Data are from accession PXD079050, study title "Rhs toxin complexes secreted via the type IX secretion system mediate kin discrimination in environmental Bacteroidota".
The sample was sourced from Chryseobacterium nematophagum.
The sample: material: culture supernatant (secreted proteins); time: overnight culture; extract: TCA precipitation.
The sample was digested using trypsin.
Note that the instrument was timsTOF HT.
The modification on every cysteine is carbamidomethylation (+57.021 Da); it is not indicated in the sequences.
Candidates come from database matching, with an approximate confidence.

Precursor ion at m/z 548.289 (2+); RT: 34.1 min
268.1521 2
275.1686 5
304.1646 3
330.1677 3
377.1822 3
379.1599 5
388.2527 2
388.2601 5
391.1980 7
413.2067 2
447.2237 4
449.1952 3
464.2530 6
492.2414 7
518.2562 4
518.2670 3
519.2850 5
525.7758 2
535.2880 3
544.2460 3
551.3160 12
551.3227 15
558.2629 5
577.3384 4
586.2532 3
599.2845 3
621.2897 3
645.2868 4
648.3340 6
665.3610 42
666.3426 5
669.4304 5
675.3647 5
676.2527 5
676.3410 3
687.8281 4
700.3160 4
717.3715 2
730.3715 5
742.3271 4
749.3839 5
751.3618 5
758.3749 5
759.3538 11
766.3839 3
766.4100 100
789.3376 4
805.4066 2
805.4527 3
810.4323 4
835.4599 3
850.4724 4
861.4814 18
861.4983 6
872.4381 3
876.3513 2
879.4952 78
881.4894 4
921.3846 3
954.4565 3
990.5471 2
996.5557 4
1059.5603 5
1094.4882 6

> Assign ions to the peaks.
275.1686,y3
388.2527,y4
551.3160,y5
665.3610,y6
766.4100,y7
879.4952,y8
330.1677,b3
648.3340,y6-17
749.3839,y7-17
861.4814,y8-18
413.2067,b4-18
379.1599,internal TNY
391.1980,internal NYL
492.2414,internal LTNY

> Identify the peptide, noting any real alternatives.
SELTNYLAGK
Reliability: 99%

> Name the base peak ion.
The peak at m/z 766.4100 is y7: the last 7 residues (TNYLAGK), charge 1+.

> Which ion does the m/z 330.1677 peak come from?
That's b3 at m/z 330.1677, in other words the first 3 residues (SEL), charge 1+.

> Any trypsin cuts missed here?
None.

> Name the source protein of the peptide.
Insulinase family protein (D1632_06190, A0A3M7L9I9), residues 580 to 589; it is shared, with other genes numbering 1.